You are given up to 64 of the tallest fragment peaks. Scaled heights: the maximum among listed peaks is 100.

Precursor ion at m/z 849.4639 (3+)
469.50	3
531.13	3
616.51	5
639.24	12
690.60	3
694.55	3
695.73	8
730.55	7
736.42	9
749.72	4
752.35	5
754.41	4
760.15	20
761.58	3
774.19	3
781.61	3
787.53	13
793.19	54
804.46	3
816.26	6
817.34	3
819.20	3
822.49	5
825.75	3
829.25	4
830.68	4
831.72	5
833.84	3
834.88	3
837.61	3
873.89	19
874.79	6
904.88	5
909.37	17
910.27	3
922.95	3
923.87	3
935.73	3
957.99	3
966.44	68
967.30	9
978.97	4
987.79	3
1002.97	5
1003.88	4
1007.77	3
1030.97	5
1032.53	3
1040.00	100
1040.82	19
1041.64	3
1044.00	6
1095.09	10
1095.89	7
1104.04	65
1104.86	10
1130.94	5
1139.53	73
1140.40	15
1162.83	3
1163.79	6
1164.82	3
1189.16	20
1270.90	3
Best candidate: AVVAQFNADQLLTDRPYVSALVR
Probability: 99%
Molecular formula: C114H184N32O34
Calculated monoisotopic mass: 2545.3653 Da
Mass error: +1.8 ppm
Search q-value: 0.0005
Taxon: Selaginella moellendorffii
Observed mass: 2545.370 Da
Annotation:
469.50	3 = unknown
531.13	3 = unknown
616.51	5 = unknown
639.24	12 = y11++
690.60	3 = unknown
694.55	3 = unknown
695.73	8 = unknown
730.55	7 = unknown
736.42	9 = y19+++
749.72	4 = unknown
752.35	5 = unknown
754.41	4 = unknown
760.15	20 = y20+++
761.58	3 = unknown
774.19	3 = unknown
781.61	3 = unknown
787.53	13 = unknown
793.19	54 = y21+++
804.46	3 = unknown
816.26	6 = unknown
817.34	3 = unknown
819.20	3 = unknown
822.49	5 = unknown
825.75	3 = unknown
829.25	4 = unknown
830.68	4 = unknown
831.72	5 = unknown
833.84	3 = unknown
834.88	3 = unknown
837.61	3 = unknown
873.89	19 = y15++
874.79	6 = unknown
904.88	5 = unknown
909.37	17 = y16++
910.27	3 = unknown
922.95	3 = unknown
923.87	3 = unknown
935.73	3 = unknown
957.99	3 = unknown
966.44	68 = y17++
967.30	9 = unknown
978.97	4 = unknown
987.79	3 = unknown
1002.97	5 = unknown
1003.88	4 = unknown
1007.77	3 = unknown
1030.97	5 = unknown
1032.53	3 = unknown
1040.00	100 = y18++
1040.82	19 = unknown
1041.64	3 = unknown
1044.00	6 = unknown
1095.09	10 = unknown
1095.89	7 = unknown
1104.04	65 = y19++
1104.86	10 = unknown
1130.94	5 = unknown
1139.53	73 = y20++
1140.40	15 = unknown
1162.83	3 = unknown
1163.79	6 = unknown
1164.82	3 = unknown
1189.16	20 = unknown
1270.90	3 = unknown

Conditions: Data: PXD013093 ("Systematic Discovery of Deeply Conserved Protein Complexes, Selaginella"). The sample derives from Selaginella moellendorffii. Recorded for this sample: run type: fraction series; material: green tissue; extract: native protein extract, size exclusion chromatography; fraction: SEC fraction 06. Digestion enzyme: trypsin. For these measurements the instrument was Orbitrap Fusion Lumos. Fragment m/z values are accurate only to about 0.5.